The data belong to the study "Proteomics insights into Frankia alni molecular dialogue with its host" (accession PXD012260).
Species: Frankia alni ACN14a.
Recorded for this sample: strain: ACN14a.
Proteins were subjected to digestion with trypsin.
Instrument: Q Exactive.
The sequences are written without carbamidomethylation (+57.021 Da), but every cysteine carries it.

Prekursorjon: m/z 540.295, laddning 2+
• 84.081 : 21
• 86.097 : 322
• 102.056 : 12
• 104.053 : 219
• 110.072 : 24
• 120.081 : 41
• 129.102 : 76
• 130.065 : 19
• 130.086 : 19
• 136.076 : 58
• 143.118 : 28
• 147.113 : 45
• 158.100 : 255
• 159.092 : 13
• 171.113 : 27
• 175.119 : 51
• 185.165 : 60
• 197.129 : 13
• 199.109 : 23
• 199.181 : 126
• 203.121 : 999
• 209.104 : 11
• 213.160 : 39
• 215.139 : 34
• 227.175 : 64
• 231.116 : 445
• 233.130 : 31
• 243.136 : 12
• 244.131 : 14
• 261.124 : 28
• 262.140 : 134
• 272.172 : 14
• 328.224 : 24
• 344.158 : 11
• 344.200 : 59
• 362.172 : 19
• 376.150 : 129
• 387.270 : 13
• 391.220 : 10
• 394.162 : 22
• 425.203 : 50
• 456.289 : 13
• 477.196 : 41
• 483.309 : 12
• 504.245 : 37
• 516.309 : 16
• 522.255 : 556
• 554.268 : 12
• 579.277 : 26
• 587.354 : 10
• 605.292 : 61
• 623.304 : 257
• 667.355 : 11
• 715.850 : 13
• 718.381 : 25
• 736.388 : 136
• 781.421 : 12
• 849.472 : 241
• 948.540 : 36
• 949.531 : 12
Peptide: MVIITPYDK
P(correct): 99%
Lower-ranked matches: none
Modified residues: none
Intensity explained: 87%
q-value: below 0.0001
Source protein: Ribosome-recycling factor (frr, Q0RDQ6)
Organism: Frankia alni
Neutral mass: 1078.575 Da
Order not fixed by the main ion series: none
Peak annotations: 84.081 -> immonium K-NH3; 86.097 -> immonium L/I; 104.053 -> immonium M; 129.102 -> y1-H2O; 130.086 -> y1-NH3; 136.076 -> immonium Y; 147.113 -> y1; 171.113 -> int(TP-CO); 185.165 -> int(VI-CO); 197.129 -> int(IT-H2O); 199.109 -> int(TP); 199.181 -> int(II-CO); 203.121 -> a2; 213.160 -> int(VI); 215.139 -> int(IT); 227.175 -> int(II); 231.116 -> b2; 233.130 -> int(PY-CO); 244.131 -> y2-H2O; 261.124 -> int(PY); 262.140 -> y2; 328.224 -> int(IIT); 344.158 -> int(TPY-H2O); 344.200 -> b3; 362.172 -> int(TPY); 376.150 -> int(PYD); 425.203 -> y3; 477.196 -> int(TPYD); 504.245 -> y4-H2O; 522.255 -> y4; 605.292 -> y5-H2O; 623.304 -> y5; 718.381 -> y6-H2O; 736.388 -> y6; 849.472 -> y7; 948.540 -> y8